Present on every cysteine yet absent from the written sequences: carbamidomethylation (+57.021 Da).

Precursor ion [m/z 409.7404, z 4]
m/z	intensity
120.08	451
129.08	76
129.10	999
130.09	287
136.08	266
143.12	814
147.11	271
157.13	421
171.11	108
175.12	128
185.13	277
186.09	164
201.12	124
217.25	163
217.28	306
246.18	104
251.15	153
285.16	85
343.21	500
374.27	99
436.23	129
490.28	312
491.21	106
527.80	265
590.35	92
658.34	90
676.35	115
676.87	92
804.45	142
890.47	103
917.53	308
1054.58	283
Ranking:
#1 LAVNAIHLDVTDKVK (prob. 99%)
Modified residues: none
Mass error: -1.9 ppm
Cleavages seen: 9 of 14
Measured neutral mass: 1634.932 Da
Fragment assignments:
ion	m/z
y1+	147.11
y2+	246.18
y3+	374.27
y5+	590.35
y7+	804.45
y8+	917.53
y9+	1054.58
y9++	527.80
y12++	676.87
b2+	185.13
y1-H2O+	129.10
y1-NH3+	130.09
a2+	157.13
int AVN	285.16
int NAIH	436.23

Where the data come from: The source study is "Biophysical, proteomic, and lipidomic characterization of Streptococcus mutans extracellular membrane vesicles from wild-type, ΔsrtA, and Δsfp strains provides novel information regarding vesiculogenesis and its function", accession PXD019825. Taxon: Streptococcus mutans serotype C. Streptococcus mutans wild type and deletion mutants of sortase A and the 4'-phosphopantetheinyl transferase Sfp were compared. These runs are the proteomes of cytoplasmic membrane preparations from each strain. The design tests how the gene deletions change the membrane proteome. Conditions of this sample: material: cytoplasmic membrane; medium: Terleckyj defined medium; genotype: srtA deletion. The enzyme used for digestion was trypsin. Which instrument? Q Exactive HF.